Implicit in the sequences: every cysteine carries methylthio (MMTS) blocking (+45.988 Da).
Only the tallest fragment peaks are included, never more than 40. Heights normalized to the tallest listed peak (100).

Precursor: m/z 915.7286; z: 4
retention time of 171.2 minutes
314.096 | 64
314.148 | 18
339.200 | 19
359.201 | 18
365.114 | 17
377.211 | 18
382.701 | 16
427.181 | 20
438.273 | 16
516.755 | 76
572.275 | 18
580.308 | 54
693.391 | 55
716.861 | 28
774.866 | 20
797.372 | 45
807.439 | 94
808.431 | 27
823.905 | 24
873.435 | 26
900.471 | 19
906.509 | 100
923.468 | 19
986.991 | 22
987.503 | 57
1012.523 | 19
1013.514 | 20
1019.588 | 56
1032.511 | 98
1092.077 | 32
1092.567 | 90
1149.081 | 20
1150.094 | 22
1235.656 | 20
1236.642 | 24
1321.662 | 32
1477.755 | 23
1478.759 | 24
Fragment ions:
- 377.21: y3 +TTR
- 1032.51: y9
- 516.76: y9^2
- 716.86: y13^2
- 823.91: y15^2 +VD
- 873.44: y16^2 +V
- 986.99: y18^2 +QV
- 1092.08: y20^2 +PI
- 1149.08: y21^2 +N
- 580.31: b5
- 693.39: b6 +I
- 807.44: b7 +N
- 906.51: b8 +V
- 1019.59: b9 +L
- 1235.66: b11 +TD
- 1477.76: b13 +QN
- 359.20: y3-H2O
- 339.20: int(PIQ)
- 438.27: int(PIQV)
- 1478.76: b13+i
Match: HTLDIINVLTDQNPIQVVVDAITN[+0.9840]TGPREDTTR (90%)
Modified residues: deamidation on N24; Calculated monoisotopic mass: 3658.8802 Da; Error: +1.4 ppm; Intensity explained: 60%; Cleavages seen: 14 of 32; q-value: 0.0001; Source protein: Small ribosomal subunit protein uS7 (RPS5, P26783); Position in protein: 116-148; Observed mass: 3658.885 Da

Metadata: Sample source (organism): Saccharomyces cerevisiae. Recorded for this sample: material: whole cell lysate, affinity pulldown eluate; medium: YPD; time: mid-exponential phase. Protease: trypsin. Acquisition was done on Q Exactive.